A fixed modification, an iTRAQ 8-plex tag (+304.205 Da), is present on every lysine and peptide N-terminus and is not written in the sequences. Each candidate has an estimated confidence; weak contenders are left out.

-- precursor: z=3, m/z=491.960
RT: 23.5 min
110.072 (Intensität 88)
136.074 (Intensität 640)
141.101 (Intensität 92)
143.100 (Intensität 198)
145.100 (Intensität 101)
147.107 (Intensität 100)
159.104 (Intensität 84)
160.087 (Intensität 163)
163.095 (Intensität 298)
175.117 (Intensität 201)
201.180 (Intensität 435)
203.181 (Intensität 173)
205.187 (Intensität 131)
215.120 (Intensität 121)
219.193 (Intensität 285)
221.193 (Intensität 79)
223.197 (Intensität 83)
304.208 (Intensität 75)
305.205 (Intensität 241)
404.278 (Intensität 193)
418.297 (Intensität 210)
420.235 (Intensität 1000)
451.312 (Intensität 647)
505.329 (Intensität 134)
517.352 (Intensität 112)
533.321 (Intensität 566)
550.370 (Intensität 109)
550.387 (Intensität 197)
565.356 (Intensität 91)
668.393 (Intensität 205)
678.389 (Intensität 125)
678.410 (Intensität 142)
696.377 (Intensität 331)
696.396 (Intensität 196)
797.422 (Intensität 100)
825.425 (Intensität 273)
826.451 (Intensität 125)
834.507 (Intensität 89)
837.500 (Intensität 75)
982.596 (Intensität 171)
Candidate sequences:
1) DLYEVVK, 0.99
Mods: only the fixed ones | Formula: C54[13C]14H112N14[15N]2O19 | Backbone bonds with an ion: 6 of 6 | Precursor neutral mass: 1472.858 Da | Order taken from the database: none
Ion assignments:
136.074  imm(Y)
420.235  b1
451.312  y1
505.329  a2
533.321  b2
550.387  y2
668.393  a3
678.389  b3-H2O
696.396  b3
825.425  b4

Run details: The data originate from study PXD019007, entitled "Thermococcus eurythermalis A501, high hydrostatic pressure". The sample derives from Thermococcus eurythermalis. Cells lysed in urea/thiourea/CHAPS, reduced, alkylated, acetone precipitated, trypsin digested, 8-plex iTRAQ labelled, pooled, SCX fractionated into 20 fractions; nano-LC C18 35 min gradient, TripleTOF 5600 IDA. Conditions of this sample: strain: A501; material: cells; medium: Thermococcales rich medium; genome: CP008887-CP008888. Enzyme: trypsin. Data were collected on TripleTOF 5600.